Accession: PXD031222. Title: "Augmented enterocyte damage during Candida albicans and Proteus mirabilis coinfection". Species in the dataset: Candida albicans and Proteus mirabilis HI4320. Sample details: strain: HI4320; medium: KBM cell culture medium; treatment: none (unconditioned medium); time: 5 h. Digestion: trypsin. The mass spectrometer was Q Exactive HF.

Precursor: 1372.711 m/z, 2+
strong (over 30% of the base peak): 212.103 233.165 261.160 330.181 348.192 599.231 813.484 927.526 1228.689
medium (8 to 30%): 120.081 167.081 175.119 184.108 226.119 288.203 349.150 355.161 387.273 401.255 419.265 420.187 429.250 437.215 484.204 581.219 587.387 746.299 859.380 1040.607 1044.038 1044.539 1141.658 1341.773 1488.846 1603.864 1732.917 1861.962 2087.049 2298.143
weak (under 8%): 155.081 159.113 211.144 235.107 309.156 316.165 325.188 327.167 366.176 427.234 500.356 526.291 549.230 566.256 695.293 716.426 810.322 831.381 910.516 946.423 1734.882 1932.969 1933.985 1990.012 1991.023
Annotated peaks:
175.119	y1 +R
288.203	y2 +I
387.273	y3 +V
500.356	y4 +L
587.387	y5 +S
716.426	y6 +E
813.484	y7 +P
927.526	y8 +N
1040.607	y9 +I
1141.658	y10 +T
1228.689	y11 +S
1341.773	y12 +L
1488.846	y13 +F
1603.864	y14 +D
1732.917	y15 +E
1861.962	y16 +E
1990.012	y18 +GA
2087.049	y19 +P
1044.038	y19 2+
2298.143	y21 +PN
261.160	b2 +LF
348.192	b3 +S
330.181	b3-H2O
429.250	b4-H2O
233.165	a2
155.081	int. PG
184.108	int. PN-CO
212.103	int. PN
226.119	int. PGA
235.107	int. FS
309.156	int. PNP
325.188	int. INP
355.161	int. PGAE
366.176	int. PNPG
437.215	int. PNPGA
484.204	int. PGAEE
526.291	int. PESLV
566.256	int. PNPGAE
599.231	int. PGAEED
120.081	imm(F)
1044.539	y19 2+ isotope
1991.023	y18 isotope
ID: LFSVPNPGAEEDFLSTINPESLVIR - almost certain
Mods: none | Elemental formula: C124H194N30O40 | Monoisotopic mass: 2743.4069 Da | Explained intensity: 86% | Bond coverage: 21 of 24 | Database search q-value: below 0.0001 | Source protein: Glutamine--tRNA ligase (glnS, B4EV71) | Order not fixed by the main ion series: L1-F2, P5-N6, G8-A9